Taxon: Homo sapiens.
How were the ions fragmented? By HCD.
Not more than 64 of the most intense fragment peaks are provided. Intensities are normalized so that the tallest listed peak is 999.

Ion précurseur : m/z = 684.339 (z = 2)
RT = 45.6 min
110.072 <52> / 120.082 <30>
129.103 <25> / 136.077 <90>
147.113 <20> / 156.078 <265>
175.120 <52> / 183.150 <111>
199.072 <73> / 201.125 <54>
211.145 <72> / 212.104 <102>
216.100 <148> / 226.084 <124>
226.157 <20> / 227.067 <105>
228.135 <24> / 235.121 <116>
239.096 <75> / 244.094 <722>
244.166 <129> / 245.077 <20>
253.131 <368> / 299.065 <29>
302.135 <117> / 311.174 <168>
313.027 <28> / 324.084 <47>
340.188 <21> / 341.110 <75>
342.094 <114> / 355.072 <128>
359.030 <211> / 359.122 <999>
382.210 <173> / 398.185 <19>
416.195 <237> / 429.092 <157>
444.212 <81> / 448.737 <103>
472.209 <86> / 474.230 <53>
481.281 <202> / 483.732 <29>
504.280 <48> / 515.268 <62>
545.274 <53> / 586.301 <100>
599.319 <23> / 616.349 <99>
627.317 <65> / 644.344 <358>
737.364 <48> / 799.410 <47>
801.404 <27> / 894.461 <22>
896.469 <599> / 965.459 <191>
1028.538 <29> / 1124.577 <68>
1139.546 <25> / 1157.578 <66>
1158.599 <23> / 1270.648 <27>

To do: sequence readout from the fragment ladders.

With a charge of 2+, the precursor at m/z 684.339 amounts to 1366.663 Da as a neutral molecule.

y series, C-terminal residue first, counted from water plus a proton (19.018):
y1 156.078: +137.060 = H
y2 253.131: +97.053 = P
y3 416.195: +163.064 = Y
y4 515.268: +99.073 = V
y5 586.301: +71.033 = A
y7 799.410: +213.109 = tentatively G + R, or N + V, order unknown
y8 896.469: +97.059 = P
y10 1124.577: +228.108 = tentatively D + L/I, or E + V, or M + P, order unknown
Last y -> MH+ (whole peptide): 243.09 = tentatively D + Q, or E + N, or G + W, order unknown

Starting from a proton (1.007), the b series reads from the N-terminus:
b2 244.094: +243.087 = tentatively D + Q, or E + N, or G + W, order unknown
b3 359.122: +115.028 = D
b4 472.209: +113.087 = L/I

Putting the steps together: <243.087>DLP<213.109>AVYPH. This is not a full sequence. Any L could be I.

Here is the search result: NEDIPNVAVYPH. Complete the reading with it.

243.087: NE, 243.086 by calculation
213.109: NV, 213.111 by calculation
The peptide's calculated mass is 1366.652 Da.

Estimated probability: 0.99
Identified fragments:
ion	m/z
immonium H	110.072
immonium Y	136.077
y1	156.078
int(IP-CO)	183.150
int(IP)	211.145
int(PN)	212.104
a2	216.100
b2-H2O	226.084
b2-NH3	227.067
y2-H2O	235.121
b2	244.094
int(ED)	245.077
y2	253.131
int(PNV)	311.174
b3-H2O	341.110
b3-NH3	342.094
b3	359.122
int(PNVA)	382.210
y3-H2O	398.185
y3	416.195
a4	444.212
y8++	448.737
b4	472.209
int(PNVAV)	481.281
y4	515.268
y5	586.301
y11++	627.317
int(PNVAVY)	644.344
y7	799.410
y8	896.469
y10	1124.577